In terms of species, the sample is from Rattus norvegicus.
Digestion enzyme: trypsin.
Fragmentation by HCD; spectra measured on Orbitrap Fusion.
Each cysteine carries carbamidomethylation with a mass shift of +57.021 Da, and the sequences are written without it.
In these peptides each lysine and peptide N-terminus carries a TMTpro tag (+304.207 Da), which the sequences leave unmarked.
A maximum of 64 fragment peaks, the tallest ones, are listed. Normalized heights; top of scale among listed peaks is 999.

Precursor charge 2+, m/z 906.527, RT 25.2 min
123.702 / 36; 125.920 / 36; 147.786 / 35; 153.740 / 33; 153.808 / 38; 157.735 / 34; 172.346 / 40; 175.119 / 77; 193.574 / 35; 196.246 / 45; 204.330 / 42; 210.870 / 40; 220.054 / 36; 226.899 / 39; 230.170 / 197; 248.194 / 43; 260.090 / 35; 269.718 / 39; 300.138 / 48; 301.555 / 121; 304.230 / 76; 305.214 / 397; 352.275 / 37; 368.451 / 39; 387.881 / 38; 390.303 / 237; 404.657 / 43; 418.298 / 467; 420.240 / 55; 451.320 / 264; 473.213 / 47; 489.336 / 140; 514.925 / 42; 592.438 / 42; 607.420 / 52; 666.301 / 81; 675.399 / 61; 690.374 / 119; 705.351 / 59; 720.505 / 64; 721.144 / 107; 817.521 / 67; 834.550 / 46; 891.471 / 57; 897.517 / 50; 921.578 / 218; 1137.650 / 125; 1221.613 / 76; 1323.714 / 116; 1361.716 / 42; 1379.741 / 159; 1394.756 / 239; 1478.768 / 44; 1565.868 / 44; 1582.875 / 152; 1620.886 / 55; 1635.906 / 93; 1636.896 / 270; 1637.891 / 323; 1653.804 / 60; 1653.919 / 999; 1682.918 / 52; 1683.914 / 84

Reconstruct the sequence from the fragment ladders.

For precursor m/z 906.527 and charge 2+: neutral mass 1811.039 Da.

y ladder as read from the C-terminus, with water plus a proton (19.018) as the base:
y1 451.320: +432.302 = K(+304.21)
y2 607.420: +156.100 = R
y3 720.505: +113.085 = L/I
y4 834.550: +114.045 = N
y5 921.578: +87.028 = S
y7 1137.650: +216.072 = tentatively D + T, or E + S, order unknown
y(n) 1323.714: +186.064 = tentatively W, or A + D, or E + G, order unknown
y(n) 1394.756: +71.042 = A
From the final y ion to the full peptide (MH+): 417.29 = L/I with the terminal +304.21

The b ladder begins at 1.007 (a proton) and is read from the N-terminus:
b1 418.298: +417.291 = L/I with the terminal +304.21
b2 489.336: +71.038 = A
b(n) 675.399: +186.063 = tentatively W, or A + D, or E + G, order unknown
b(n) 891.471: +216.072 = tentatively D + T, or E + S, order unknown

From these steps alone: LA<186.063><216.072>SNLRK. L is written for L/I.

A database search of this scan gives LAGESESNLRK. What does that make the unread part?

The gap of 186.063 is GE, calculated 186.064.
The gap of 216.072 is SE, calculated 216.075.
The peptide's calculated mass is 1811.040 Da.

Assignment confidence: 0.99
Fragment ions: 418.298 is b(1)+, 305.214 is intact tag, 451.320 is y(1)+, 1394.756 is y(10)+, 390.303 is a(1)+, 921.578 is y(5)+, 489.336 is b(2)+, 1137.650 is y(7)+, 1323.714 is y(9)+, 817.521 is y(4)-NH3+, 720.505 is y(3)+, 675.399 is b(4)+, 891.471 is b(6)+, 607.420 is y(2)+, 897.517 is parent-H2O++, 834.550 is y(4)+